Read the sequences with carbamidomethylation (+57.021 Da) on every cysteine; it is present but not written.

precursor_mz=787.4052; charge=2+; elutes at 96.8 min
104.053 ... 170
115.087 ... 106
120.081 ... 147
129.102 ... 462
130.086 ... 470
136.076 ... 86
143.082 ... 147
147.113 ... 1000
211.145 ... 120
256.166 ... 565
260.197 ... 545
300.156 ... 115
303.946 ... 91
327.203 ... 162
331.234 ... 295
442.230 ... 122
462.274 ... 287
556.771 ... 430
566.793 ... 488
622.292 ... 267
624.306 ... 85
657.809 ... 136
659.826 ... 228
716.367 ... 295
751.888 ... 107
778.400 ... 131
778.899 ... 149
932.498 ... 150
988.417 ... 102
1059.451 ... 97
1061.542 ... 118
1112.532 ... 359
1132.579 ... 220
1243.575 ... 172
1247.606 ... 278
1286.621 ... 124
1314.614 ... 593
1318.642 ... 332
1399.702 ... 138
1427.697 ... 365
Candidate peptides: {"AAIADAEQRGEMAIK": "80%", "AAIADAEQRGEMALK": "20%"}
Observed mass: 1572.796 Da
Fragment matches for the leading candidate: imm M 104.053, a(2) 115.087, y(1)-H2O 129.102, y(1)-NH3 130.086, b(2) 143.082, y(1) 147.113, b(3) 256.166, y(2) 260.197, IAD internal 300.156, b(4) 327.203, y(3) 331.234, b(5) 442.230, y(4) 462.274, b(11)++ 556.771, y(10)++ 566.793, b(12)++ 622.292, y(11)++ 624.306, b(13)++ 657.809, y(12)++ 659.826, y(13)++ 716.367, y(14)++ 751.888, precursor-H2O++ 778.400, precursor-H2O++ isotope 778.899, y(8) 932.498, y(9) 1061.542, b(11) 1112.532, y(10) 1132.579, b(12) 1243.575, y(11) 1247.606, a(13) 1286.621, b(13) 1314.614, y(12) 1318.642, a(14) 1399.702, b(14) 1427.697

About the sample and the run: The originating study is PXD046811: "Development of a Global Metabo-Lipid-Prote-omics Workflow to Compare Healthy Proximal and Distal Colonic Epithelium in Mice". Organism of origin: Mus musculus. Experimental condition: genotype: wild type; health: healthy. Protein digestion was performed with trypsin. The fragmentation method was HCD, and the measurements were made on Q Exactive HF-X.